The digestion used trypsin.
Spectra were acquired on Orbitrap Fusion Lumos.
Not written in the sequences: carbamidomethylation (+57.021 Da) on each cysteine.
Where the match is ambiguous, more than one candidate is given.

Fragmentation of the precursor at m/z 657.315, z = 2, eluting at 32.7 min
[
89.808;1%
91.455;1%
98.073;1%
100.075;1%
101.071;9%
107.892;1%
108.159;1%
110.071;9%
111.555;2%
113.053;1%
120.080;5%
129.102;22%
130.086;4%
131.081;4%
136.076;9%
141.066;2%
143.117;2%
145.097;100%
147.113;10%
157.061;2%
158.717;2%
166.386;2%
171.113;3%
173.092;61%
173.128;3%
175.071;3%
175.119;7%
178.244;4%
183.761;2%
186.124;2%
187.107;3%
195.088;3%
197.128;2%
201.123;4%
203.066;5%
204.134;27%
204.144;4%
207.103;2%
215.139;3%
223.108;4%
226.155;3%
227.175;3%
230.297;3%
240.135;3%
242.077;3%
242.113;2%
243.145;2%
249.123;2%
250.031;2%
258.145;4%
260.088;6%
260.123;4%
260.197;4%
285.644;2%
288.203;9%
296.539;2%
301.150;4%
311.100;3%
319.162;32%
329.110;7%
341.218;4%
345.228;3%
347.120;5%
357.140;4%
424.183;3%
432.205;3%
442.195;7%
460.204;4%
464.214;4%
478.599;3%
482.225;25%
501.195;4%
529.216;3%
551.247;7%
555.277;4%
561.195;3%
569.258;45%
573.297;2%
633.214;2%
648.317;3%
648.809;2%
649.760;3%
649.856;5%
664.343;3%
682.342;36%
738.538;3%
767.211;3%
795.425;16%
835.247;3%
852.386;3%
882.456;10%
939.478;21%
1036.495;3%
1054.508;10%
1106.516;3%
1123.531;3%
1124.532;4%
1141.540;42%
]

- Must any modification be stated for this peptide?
  Yes, it has deamidation on N11.

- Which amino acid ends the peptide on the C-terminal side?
  That is lysine (K).

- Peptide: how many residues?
  13 amino acid residues.

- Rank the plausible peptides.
  TASDGSLLSYN[Deamidated]GK [firm, 99%]

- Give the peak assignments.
  147.113 = y1; 204.134 = y2; 319.162 = y3; 482.225 = y4; 569.258 = y5; 682.342 = y6; 795.425 = y7; 882.456 = y8; 939.478 = y9; 1054.508 = y10; 1141.540 = y11; 173.092 = b2; 260.123 = b3; 129.102 = y1-H2O; 130.086 = y1-NH3; 186.124 = y2-H2O; 187.107 = y2-NH3; 301.150 = y3-H2O; 464.214 = y4-H2O; 551.247 = y5-H2O; 1036.495 = y10-H2O; 1123.531 = y11-H2O; 242.113 = b3-H2O; 357.140 = b4-H2O; 501.195 = b6-H2O; 145.097 = a2; 648.809 = p-NH3++; 173.128 = int(SL-CO); 175.071 = int(SD-CO); 201.123 = int(SL); 203.066 = int(SD); 227.175 = int(LL); 240.135 = int(GSL-H2O); 242.077 = int(SDG-H2O); 258.145 = int(GSL); 260.088 = int(SDG); 347.120 = int(SDGS); 136.076 = imm Y; 1124.532 = y11-H2O iso1